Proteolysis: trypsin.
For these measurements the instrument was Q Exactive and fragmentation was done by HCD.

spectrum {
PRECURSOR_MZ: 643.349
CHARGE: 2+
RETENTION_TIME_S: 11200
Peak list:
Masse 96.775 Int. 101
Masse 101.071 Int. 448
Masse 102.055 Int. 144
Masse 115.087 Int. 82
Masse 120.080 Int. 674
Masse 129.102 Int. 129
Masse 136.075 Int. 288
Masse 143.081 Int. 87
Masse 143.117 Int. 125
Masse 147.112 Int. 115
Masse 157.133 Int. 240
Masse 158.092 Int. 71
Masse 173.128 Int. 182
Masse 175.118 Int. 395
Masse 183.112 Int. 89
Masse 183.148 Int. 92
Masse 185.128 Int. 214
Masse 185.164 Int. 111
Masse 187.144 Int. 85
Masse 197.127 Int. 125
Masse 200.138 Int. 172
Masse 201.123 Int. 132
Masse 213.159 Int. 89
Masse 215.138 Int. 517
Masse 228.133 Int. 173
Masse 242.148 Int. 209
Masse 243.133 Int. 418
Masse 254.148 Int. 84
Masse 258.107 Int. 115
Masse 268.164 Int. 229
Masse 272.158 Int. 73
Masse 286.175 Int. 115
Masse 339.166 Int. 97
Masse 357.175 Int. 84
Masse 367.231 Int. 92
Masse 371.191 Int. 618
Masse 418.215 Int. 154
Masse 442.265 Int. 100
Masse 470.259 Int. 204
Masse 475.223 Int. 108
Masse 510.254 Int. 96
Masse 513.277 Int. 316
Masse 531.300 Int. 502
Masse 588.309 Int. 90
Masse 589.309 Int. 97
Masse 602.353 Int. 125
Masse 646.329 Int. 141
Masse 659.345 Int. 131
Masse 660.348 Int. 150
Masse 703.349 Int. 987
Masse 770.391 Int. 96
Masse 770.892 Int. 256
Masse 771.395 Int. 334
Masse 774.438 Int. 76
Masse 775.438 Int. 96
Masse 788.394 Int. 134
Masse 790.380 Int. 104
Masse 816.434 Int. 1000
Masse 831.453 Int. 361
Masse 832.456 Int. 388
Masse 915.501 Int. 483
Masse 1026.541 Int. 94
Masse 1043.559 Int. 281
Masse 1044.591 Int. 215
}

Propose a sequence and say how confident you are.
LEQVLGDLGWR (99%)

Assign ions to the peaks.
101.071 is Q immonium, 102.055 is E immonium, 158.092 is y1-NH3, 175.118 is y1, 185.164 is VL-CO internal, 200.138 is QV-CO internal, 213.159 is VL internal, 215.138 is a2, 228.133 is QV internal, 243.133 is b2, 258.107 is EQ internal, 339.166 is EQV-H2O internal, 357.175 is EQV internal, 371.191 is b3, 418.215 is y3, 442.265 is a4, 470.259 is b4, 513.277 is y9-H2O^2+, 531.300 is y4, 646.329 is y5, 703.349 is y6, 816.434 is y7, 915.501 is y8, 1026.541 is y9-NH3, 1043.559 is y9

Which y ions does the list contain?
y1, y3, y4, y5, y6, y7, y8 and y9.

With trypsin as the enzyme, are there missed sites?
No.